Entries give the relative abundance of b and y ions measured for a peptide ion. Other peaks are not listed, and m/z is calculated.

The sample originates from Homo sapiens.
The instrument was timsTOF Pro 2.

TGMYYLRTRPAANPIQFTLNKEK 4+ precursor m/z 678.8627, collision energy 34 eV
366.7162=52% (y6^2+),
518.2933=52% (y4),
609.3481=43% (y10^2+),
620.3188=27% (b10^2+),
631.3774=49% (y5),
691.3559=28% (b12^2+),
732.4250=11% (y6),
748.3774=100% (b13^2+),
785.9330=26% (y14^2+),
853.4458=80% (b15^2+),
879.4935=30% (y7),
917.4750=52% (b16^2+),
991.0093=32% (b17^2+),
992.5580=24% (y17^2+),
1007.5520=46% (y8),
1155.0966=27% (b20^2+)

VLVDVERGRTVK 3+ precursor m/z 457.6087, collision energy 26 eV
213.1598=10% (b2),
347.2289=6% (y3),
358.7299=7% (y6^2+),
423.2512=9% (y7^2+),
472.7854=10% (y8^2+),
530.2989=21% (y9^2+),
560.3515=4% (y5),
563.3224=4% (b10^2+),
579.8331=100% (y10^2+),
636.3751=7% (y11^2+)

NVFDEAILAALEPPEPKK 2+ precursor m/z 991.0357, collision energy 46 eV
372.2605=51% (y3),
605.2566=55% (b5),
676.2937=57% (b6),
695.4086=100% (y6),
789.3777=24% (b7),
824.4512=49% (y7),
902.4618=43% (b8),
937.5353=52% (y8),
973.4989=44% (b9),
1008.5724=48% (y9),
1044.5360=35% (b10),
1079.6095=73% (y10),
1192.6936=33% (y11),
1286.6627=37% (b12),
1305.7777=38% (y12),
1620.8843=13% (y15)

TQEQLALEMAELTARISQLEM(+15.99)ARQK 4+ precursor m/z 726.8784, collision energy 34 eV
230.1135=31% (b2),
359.1561=22% (b3),
487.2147=4% (b4),
502.3096=42% (y4),
600.2988=34% (b5),
649.3450=35% (y5),
671.3359=47% (b6),
723.8959=45% (y12^2+),
774.4197=51% (y13^2+),
778.3876=20% (y6),
784.4199=51% (b7),
830.9618=75% (y14^2+),
843.4300=25% (b15^2+),
891.4717=28% (y7),
895.4831=49% (y15^2+),
913.4625=28% (b8),
931.0016=42% (y16^2+),
996.5219=60% (y17^2+),
1019.5302=27% (y8),
1044.5031=18% (b9),
1061.0432=100% (y18^2+),
1106.5623=16% (y9),
1115.5402=10% (b10),
1117.5852=50% (y19^2+),
1153.1038=45% (y20^2+),
1209.6458=33% (y21^2+),
1219.6464=31% (y10),
1244.5828=15% (b11)

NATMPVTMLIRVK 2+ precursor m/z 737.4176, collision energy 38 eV
287.1350=38% (b3),
402.2823=47% (y3),
418.1755=23% (b4),
515.2283=35% (b5),
515.3664=28% (y4),
614.2966=20% (b6),
628.4504=6% (y5),
715.3444=6% (b7),
759.4910=31% (y6),
860.5386=38% (y7),
959.6071=42% (y8),
1056.6598=100% (y9),
1187.7003=29% (y10),
1288.7479=31% (y11)

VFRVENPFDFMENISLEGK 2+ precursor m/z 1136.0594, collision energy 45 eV
204.1343=57% (y2),
403.2452=100% (b3),
533.2930=61% (y5),
745.3992=20% (b6),
1020.5031=36% (y9),
1104.5472=51% (b9),
1167.5714=53% (y10),
1251.6157=60% (b10)

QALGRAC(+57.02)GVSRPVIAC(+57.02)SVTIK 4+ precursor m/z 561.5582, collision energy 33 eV
260.1969=52% (y2),
313.1870=70% (b3),
361.2445=66% (y3),
460.3130=50% (y4),
544.3126=52% (y10^2+),
547.3450=100% (y5),
597.3467=51% (b6),
707.3756=12% (y6),
715.4134=80% (y13^2+),
743.9241=73% (y14^2+),
778.4128=35% (y7),
823.9395=21% (y15^2+),
891.4968=28% (y8),
892.4564=36% (b17^2+),
913.4672=27% (b9),
1000.4993=38% (b10),
1087.6180=30% (y10)

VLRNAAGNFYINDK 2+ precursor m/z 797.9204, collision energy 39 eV
369.2609=100% (b3),
554.3409=83% (b5),
652.3301=34% (y5),
799.3985=41% (y6),
943.5108=8% (b9),
1106.5741=43% (b10)

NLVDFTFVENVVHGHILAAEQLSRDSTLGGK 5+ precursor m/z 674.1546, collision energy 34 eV
261.1557=63% (y3),
327.2027=45% (b3),
374.2398=46% (y4),
442.2296=44% (b4),
475.2875=67% (y5),
517.2855=38% (y10^2+),
562.3195=54% (y6),
581.3148=79% (y11^2+),
589.2980=56% (b5),
645.8361=57% (y12^2+),
681.3546=30% (y13^2+),
690.3457=27% (b6),
716.8732=70% (y14^2+),
773.4152=81% (y15^2+),
829.9572=61% (y16^2+),
911.4678=27% (b16^2+),
920.4796=27% (y9),
926.9974=100% (y18^2+),
936.4825=43% (b8),
995.5269=50% (y19^2+),
1033.5636=13% (y10),
1045.0610=56% (y20^2+),
1094.5953=36% (y21^2+),
1151.6167=73% (y22^2+),
1161.6222=29% (y11),
1290.6648=41% (y12),
1377.7048=67% (b12),
1545.8231=49% (y15)

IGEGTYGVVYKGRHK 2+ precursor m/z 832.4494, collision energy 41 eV
497.2943=100% (y4),
678.3093=58% (b7),
777.3777=63% (b8),
788.4526=79% (y6),
876.4462=66% (b9),
887.5210=36% (y7),
986.5894=33% (y8),
1043.6108=43% (y9),
1206.6742=69% (y10)

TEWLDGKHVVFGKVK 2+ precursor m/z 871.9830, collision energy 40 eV
417.1768=72% (b3),
431.2976=68% (y4),
530.2609=55% (b4),
578.3661=45% (y5),
645.2878=43% (b5),
677.4344=88% (y6),
702.3093=25% (b6),
776.5029=85% (y7),
830.4043=77% (b7),
913.5618=100% (y8),
1066.5316=44% (b9),
1098.6782=49% (y10),
1165.6000=52% (b10),
1213.7052=72% (y11),
1312.6685=18% (b11)

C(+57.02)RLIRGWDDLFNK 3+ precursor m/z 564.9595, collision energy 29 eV
261.1557=55% (y2),
261.1577=60% (y4^2+),
350.2078=79% (b5^2+),
521.3082=42% (y4),
529.2716=66% (b8^2+),
575.7856=100% (y9^2+),
586.7851=63% (b9^2+),
643.3271=45% (b10^2+),
716.8613=90% (b11^2+),
773.8828=93% (b12^2+),
994.4629=66% (y8)

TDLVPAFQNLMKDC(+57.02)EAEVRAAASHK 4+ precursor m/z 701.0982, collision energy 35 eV
217.0819=99% (b2),
284.1717=81% (y2),
330.1660=100% (b3),
371.2037=66% (y3),
420.2459=95% (y8^2+),
429.2344=53% (b4),
520.2858=75% (y10^2+),
664.8224=76% (y12^2+),
722.3359=73% (y13^2+),
740.4162=77% (y7),
744.3926=36% (b7),
786.3834=77% (y14^2+),
908.4456=73% (y16^2+),
917.4291=89% (b16^2+),
965.4671=62% (y17^2+),
1029.4963=59% (y18^2+),
1103.0306=35% (y19^2+),
1138.5492=57% (y20^2+),
1187.0756=51% (y21^2+),
1230.6188=20% (b11)

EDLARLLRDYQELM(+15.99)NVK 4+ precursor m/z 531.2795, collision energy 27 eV
360.2242=84% (y3),
507.2596=50% (y4),
620.3436=75% (y5),
623.3329=69% (b10^2+),
656.3217=92% (y10^2+),
687.3622=100% (b11^2+),
749.3862=8% (y6),
751.8835=69% (b12^2+),
808.4255=52% (b13^2+)